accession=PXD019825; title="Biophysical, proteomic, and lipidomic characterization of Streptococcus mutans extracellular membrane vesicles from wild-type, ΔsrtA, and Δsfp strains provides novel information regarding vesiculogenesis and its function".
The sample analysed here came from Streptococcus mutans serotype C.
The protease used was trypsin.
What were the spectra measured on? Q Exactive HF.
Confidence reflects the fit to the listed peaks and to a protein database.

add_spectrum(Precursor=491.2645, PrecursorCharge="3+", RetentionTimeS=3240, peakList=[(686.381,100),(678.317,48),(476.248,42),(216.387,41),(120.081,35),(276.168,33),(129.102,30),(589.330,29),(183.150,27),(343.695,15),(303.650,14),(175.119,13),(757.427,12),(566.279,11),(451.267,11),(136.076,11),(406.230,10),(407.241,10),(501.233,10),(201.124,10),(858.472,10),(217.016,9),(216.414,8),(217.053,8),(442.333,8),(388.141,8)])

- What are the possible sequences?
  ISGAGDITAPIAETR - 99%

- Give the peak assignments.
  y6 686.381; y4 476.248; y2 276.168; y5 589.330; y6²⁺ 343.695; y1 175.119; y7 757.427; b6 501.233; b2 201.124; y8 858.472